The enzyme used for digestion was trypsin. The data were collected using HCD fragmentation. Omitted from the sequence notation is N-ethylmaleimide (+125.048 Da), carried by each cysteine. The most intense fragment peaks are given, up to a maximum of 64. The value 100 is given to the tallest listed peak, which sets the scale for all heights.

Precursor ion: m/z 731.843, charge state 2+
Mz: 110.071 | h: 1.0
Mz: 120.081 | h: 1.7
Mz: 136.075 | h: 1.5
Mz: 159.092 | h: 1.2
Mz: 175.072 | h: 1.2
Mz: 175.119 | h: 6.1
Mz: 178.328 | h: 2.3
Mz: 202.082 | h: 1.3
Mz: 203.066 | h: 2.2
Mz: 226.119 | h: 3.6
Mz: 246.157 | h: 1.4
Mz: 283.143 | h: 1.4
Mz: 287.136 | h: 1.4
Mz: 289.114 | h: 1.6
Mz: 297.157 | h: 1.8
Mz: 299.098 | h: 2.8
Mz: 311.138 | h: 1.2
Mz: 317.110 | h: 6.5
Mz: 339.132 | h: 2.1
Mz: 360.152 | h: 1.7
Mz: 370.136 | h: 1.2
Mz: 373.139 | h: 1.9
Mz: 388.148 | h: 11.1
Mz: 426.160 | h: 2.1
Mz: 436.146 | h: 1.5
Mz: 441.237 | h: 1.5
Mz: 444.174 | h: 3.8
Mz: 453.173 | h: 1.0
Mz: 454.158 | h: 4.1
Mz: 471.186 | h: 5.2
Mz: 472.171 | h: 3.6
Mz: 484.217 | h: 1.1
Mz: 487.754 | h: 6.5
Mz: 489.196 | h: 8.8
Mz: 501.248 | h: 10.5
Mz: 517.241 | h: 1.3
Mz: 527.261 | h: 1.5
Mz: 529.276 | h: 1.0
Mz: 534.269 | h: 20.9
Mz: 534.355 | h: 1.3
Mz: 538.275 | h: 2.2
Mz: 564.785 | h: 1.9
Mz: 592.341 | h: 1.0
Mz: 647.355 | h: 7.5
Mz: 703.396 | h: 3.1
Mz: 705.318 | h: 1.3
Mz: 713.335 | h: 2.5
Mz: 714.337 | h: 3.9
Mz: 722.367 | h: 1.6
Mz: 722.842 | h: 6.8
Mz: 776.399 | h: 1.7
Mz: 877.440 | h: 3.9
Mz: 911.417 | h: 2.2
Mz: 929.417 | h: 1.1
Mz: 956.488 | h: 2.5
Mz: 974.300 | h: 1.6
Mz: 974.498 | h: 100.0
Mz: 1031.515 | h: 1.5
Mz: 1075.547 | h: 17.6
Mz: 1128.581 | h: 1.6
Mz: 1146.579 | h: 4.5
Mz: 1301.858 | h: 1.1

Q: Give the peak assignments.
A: 175.119 = y1; 534.269 = y4; 647.355 = y5; 776.399 = y6; 877.440 = y7; 974.498 = y8; 487.754 = y8^2; 1075.547 = y9; 538.275 = y9^2; 1146.579 = y10; 203.066 = b2; 317.110 = b3; 388.148 = b4; 489.196 = b5; 929.417 = b9; 517.241 = y4-17; 956.488 = y8-18; 529.276 = y9-18^2; 1128.581 = y10-18; 564.785 = y10-18^2; 299.098 = b3-18; 370.136 = b4-18; 471.186 = b5-18; 472.171 = b5-17; 911.417 = b9-18; 175.072 = a2; 289.114 = a3; 360.152 = a4; 722.842 = parent-18^2; 202.082 = internal SN; 287.136 = internal NAT; 441.237 = internal PTEI; 120.081 = imm. F

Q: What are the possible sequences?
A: DSNATPTEIPFDR
Estimated confidence: firm